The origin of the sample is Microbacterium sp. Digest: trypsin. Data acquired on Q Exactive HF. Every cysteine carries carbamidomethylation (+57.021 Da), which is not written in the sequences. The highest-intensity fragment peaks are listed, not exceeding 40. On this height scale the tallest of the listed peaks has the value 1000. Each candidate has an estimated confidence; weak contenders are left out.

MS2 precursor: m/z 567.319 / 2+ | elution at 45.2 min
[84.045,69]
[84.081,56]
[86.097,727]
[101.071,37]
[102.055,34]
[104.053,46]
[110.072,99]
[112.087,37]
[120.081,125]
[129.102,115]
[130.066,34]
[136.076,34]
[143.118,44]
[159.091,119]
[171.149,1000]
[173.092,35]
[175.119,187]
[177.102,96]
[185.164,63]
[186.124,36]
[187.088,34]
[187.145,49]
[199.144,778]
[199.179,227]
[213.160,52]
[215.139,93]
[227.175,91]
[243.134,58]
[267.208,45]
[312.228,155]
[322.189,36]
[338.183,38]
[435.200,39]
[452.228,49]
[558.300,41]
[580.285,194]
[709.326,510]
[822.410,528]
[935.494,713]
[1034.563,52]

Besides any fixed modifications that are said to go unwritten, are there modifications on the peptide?
No, none.

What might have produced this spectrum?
{"VVLLEQNYR": "secure"}

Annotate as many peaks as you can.
y1 175.119; y2 338.183; y3 452.228; y4 580.285; y5 709.326; y6 822.410; y7 935.494; y8 1034.563; b2 199.144; b3 312.228; y3-17 435.200; a2 171.149; VL-28 internal 185.164; LL-28 internal 199.179; VL internal 213.160; LE-28 internal 215.139; LL internal 227.175; LE internal 243.134; imm E-18 84.045; imm L/I 86.097; imm Q 101.071; imm E 102.055; imm R-17 112.087; imm Y 136.076

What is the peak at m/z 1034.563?
m/z 1034.563 = y8; the last 8 residues (VLLEQNYR), charge 1+.

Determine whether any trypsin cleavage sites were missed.
Count: 0.

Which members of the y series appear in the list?
y1, y2, y3, y4, y5, y6, y7 and y8.